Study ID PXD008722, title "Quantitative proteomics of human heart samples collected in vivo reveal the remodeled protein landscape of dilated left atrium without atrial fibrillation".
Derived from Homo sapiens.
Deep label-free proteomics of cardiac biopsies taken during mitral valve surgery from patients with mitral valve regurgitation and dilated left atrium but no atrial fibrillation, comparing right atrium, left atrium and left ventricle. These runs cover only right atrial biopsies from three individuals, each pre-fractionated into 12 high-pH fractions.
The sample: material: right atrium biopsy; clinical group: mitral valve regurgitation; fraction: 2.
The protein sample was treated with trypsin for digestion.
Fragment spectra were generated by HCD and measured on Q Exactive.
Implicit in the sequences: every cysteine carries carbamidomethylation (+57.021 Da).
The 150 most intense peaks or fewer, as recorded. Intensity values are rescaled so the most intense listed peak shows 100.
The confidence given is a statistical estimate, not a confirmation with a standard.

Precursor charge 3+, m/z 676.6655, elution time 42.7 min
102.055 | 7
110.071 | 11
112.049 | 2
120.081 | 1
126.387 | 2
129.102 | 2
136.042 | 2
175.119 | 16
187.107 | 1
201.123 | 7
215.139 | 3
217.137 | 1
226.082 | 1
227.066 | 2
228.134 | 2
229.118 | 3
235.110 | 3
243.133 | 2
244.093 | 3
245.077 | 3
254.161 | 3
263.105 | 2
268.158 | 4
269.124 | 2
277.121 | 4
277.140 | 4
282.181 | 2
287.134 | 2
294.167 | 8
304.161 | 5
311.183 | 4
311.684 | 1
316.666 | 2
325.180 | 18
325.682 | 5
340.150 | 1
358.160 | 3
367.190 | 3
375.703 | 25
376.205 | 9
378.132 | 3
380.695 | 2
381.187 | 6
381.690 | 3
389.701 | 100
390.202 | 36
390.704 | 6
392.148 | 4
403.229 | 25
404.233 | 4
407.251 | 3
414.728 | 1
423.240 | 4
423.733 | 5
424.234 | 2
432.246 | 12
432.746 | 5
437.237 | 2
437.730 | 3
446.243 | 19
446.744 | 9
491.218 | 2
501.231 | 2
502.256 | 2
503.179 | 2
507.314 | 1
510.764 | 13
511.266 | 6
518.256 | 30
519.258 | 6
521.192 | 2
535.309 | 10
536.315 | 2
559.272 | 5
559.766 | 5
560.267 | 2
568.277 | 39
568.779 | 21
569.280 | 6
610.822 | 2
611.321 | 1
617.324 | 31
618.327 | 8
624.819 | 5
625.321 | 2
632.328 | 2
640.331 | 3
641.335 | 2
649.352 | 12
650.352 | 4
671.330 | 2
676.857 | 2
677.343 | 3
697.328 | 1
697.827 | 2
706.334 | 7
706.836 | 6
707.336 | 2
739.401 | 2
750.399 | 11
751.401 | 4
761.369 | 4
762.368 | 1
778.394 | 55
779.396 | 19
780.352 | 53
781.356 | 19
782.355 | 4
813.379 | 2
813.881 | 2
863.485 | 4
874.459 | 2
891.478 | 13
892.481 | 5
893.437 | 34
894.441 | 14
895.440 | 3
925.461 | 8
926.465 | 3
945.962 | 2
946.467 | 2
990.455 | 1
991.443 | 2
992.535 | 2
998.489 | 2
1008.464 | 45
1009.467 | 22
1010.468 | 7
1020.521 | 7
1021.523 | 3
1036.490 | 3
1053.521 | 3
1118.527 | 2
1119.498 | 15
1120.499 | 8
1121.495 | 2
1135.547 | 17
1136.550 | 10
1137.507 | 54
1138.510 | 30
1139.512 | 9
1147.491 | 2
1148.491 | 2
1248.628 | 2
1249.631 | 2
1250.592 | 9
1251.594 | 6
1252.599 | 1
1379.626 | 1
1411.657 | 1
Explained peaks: 175.119 -> y1 +R, 304.161 -> y2 +E, 403.229 -> y3 +V, 518.256 -> y4 +D, 617.324 -> y5 +V, 780.352 -> y6 +M[+31.9898], 893.437 -> y7 +L, 1008.464 -> y8 +D, 1137.507 -> y9 +E, 1250.592 -> y10 +I, 1379.626 -> y11 +E, 945.962 -> y15++, 294.167 -> b2 +HR, 407.251 -> b3 +L, 535.309 -> b4 +Q, 268.158 -> b4++, 649.352 -> b5 +N, 325.180 -> b5++, 778.394 -> b6 +E, 389.701 -> b6++, 891.478 -> b7 +I, 446.243 -> b7++, 1020.521 -> b8 +E, 510.764 -> b8++, 1135.547 -> b9 +D, 568.277 -> b9++, 1248.628 -> b10 +L, 624.819 -> b10++, 1411.657 -> b11 +M[+31.9898], 706.334 -> b11++, 813.379 -> b13++ +VD, 287.134 -> y2-NH3, 501.231 -> y4-NH3, 990.455 -> y8-H2O, 991.443 -> y8-NH3, 1119.498 -> y9-H2O, 277.140 -> b2-NH3, 632.328 -> b5-NH3, 316.666 -> b5-NH3++, 761.369 -> b6-NH3, 380.695 -> b6-H2O++, 381.187 -> b6-NH3++, 874.459 -> b7-NH3, 437.237 -> b7-H2O++, 437.730 -> b7-NH3++, 502.256 -> b8-NH3++, 1118.527 -> b9-NH3, 559.272 -> b9-H2O++, 559.766 -> b9-NH3++, 697.328 -> b11-H2O++, 697.827 -> b11-NH3++, 507.314 -> a4, 750.399 -> a6, 863.485 -> a7, 201.123 -> internal DL-CO, 215.139 -> internal EI-CO, 226.082 -> internal NE-H2O, 227.066 -> internal ED-H2O, 229.118 -> internal DL, 235.110 -> internal M[+31.9898]V-CO, 243.133 -> internal EI, 244.093 -> internal NE, 245.077 -> internal ED, 263.105 -> internal M[+31.9898]V, 277.121 -> internal LM[+31.9898], 340.150 -> internal IED-H2O, 358.160 -> internal IED, 378.132 -> internal M[+31.9898]VD, 392.148 -> internal DLM[+31.9898], 491.218 -> internal DLM[+31.9898]V, 521.192 -> internal EDLM[+31.9898], 102.055 -> immonium E, 110.071 -> immonium H, 325.682 -> b5++ iso1, 381.690 -> b6-NH3++ iso1, 390.202 -> b6++ iso1, 390.704 -> b6++ iso2, 404.233 -> y3 iso1, 446.744 -> b7++ iso1, 511.266 -> b8++ iso1, 519.258 -> y4 iso1, 536.315 -> b4 iso1, 560.267 -> b9-NH3++ iso1, 568.779 -> b9++ iso1, 569.280 -> b9++ iso2, 618.327 -> y5 iso1, 625.321 -> b10++ iso1, 650.352 -> b5 iso1, 706.836 -> b11++ iso1, 707.336 -> b11++ iso2, 751.401 -> a6 iso1, 762.368 -> b6-NH3 iso1, 779.396 -> b6 iso1, 781.356 -> y6 iso1, 782.355 -> y6 iso2, 813.881 -> b13++ iso1, 892.481 -> b7 iso1, 894.441 -> y7 iso1, 895.440 -> y7 iso2, 946.467 -> y15++ iso1, 1009.467 -> y8 iso1, 1010.468 -> y8 iso2, 1021.523 -> b8 iso1, 1120.499 -> y9-H2O iso1, 1121.495 -> y9-H2O iso2, 1136.550 -> b9 iso1, 1138.510 -> y9 iso1, 1139.512 -> y9 iso2, 1249.631 -> b10 iso1, 1251.594 -> y10 iso1, 1252.599 -> y10 iso2
ID: HRLQNEIEDLM[+31.9898]VDVER 0.90
Modified residues: dioxidation on M11
Error: +0.2 ppm
Matched intensity: 89%
Cleavages seen: 15 of 15
Neutral mass: 2026.975 Da
Order taken from the database: none